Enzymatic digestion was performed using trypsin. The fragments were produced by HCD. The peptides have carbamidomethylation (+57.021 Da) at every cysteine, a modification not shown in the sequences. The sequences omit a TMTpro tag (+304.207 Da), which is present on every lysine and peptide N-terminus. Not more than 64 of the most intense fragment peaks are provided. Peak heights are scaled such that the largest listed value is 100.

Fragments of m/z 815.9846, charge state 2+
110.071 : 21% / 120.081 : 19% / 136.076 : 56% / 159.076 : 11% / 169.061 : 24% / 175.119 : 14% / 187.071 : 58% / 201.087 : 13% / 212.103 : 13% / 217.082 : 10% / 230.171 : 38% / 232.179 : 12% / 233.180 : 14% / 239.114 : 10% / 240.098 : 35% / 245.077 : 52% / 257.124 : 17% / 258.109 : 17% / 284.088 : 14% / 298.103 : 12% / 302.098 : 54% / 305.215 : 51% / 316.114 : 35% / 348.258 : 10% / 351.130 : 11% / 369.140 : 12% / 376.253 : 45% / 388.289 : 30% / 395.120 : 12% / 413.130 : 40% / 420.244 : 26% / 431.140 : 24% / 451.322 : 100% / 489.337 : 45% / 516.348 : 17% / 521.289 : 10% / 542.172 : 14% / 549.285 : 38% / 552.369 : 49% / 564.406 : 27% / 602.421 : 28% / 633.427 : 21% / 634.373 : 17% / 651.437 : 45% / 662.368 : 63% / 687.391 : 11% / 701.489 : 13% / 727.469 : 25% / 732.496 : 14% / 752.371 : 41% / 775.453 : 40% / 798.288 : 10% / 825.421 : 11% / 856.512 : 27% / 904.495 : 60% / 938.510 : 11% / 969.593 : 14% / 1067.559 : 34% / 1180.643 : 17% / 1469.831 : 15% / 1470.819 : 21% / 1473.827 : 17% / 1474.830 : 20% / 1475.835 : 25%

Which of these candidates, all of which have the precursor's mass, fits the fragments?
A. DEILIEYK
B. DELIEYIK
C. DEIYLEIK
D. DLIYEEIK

B: DELIEYIK. b and y ions matched in the spectrum: 8 for A, 12 for B, 10 for C and 6 for D.

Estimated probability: 99%
Marked peaks: 136.076: immonium Y, 305.215: intact tag, 420.244: b1, 451.322: y1, 521.289: a2, 549.285: b2, 564.406: y2, 634.373: a3, 662.368: b3, 727.469: y3, 775.453: b4, 856.512: y4, 904.495: b5, 969.593: y5, 1067.559: b6, 1180.643: b7